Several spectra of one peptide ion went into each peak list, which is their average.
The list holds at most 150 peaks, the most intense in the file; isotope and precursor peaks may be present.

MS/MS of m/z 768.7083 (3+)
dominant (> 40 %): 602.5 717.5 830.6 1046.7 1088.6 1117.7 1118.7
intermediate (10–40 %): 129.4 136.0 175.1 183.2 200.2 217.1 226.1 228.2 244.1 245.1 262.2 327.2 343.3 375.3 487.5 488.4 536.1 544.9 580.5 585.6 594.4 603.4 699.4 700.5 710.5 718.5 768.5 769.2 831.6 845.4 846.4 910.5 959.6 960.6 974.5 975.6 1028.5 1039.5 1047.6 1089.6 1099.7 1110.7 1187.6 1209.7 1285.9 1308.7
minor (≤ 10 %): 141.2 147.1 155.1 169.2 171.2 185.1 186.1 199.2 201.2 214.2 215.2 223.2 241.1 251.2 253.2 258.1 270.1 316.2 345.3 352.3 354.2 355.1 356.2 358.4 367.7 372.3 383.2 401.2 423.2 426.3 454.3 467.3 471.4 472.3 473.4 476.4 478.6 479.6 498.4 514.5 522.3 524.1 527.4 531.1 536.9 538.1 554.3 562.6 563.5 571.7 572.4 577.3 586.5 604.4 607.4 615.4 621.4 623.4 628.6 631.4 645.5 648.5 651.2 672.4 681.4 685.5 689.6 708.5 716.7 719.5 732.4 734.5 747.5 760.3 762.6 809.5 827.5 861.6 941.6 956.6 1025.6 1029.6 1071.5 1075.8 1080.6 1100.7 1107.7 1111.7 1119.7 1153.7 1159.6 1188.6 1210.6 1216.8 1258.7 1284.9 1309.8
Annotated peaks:
175.1,y1 +R
262.2,y2 +S
375.3,y3 +L
488.4,y4 +L
602.5,y5 +N
717.5,y6 +D
830.6,y7 +L
959.6,y8 +E
1046.7,y9 +S
1117.7,y10 +A
1216.8,y11 +V
215.2,b2 +LT
352.3,b3 +H
467.3,b4 +D
554.3,b5 +S
845.4,b7 +YQ
974.5,b8 +E
1088.6,b9 +N
544.9,b9++
1187.6,b10 +V
594.4,b10++
1258.7,b11 +A
941.6,y8-H2O
1099.7,y10-H2O
827.5,b7-H2O
1071.5,b9-NH3
699.4,y6-H2O or b6-H2O
136.0,Imm-Y
603.4,y5 isotope
718.5,y6 isotope
831.6,y7 isotope
846.4,b7 isotope
960.6,y8 isotope
975.6,b8 isotope
1047.6,y9 isotope
1089.6,b9 isotope
1118.7,y10 isotope
1188.6,b10 isotope
Shortlist:
1) LTHDSYQENVASELDNLLSR 0.99
Mods: none | Molecular formula: C97H154N28O37 | Intensity explained: 50% | Backbone bonds with an ion: 17 of 19 | Residues the ladder does not order: L1-T2, Y6-Q7

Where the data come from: The material is from Zea mays. The data were collected using HCD fragmentation. The fragment scans are low resolution (about ±0.5 m/z).